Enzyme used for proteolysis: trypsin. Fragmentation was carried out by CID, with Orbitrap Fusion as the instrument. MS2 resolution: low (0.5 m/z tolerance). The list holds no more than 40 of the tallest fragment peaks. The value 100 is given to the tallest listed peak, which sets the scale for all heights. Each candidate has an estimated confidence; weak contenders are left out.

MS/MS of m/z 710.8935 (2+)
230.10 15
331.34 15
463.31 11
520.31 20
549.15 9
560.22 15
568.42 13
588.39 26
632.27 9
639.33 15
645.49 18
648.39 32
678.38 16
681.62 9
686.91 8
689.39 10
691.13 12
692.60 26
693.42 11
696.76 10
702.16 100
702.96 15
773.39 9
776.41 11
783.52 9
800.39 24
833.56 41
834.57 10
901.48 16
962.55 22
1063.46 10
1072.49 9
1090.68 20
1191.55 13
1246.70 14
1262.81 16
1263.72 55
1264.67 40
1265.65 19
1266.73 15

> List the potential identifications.
[+229.1629]-TQEGQGAGSK[+229.1629]
Assignment confidence: 99%

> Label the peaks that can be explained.
y2 463.31, y3 520.31, y5 648.39, y6 776.41, y7 833.56, y8 962.55, y9 1090.68, b1 331.34, b3 588.39, b4 645.49, b5 773.39, b7 901.48, p-H2O 2+ 702.16, y7 iso1 834.57

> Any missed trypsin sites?
Missed cleavages: none.

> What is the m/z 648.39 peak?
m/z 648.39 = y5; the last 5 residues (GAGSK), charge 1+.

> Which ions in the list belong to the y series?
y2, y3, y5, y6, y7, y8 and y9.

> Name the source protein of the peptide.
Ephrin type-A receptor 2 (EPHA2, P29317), residues 511 to 520.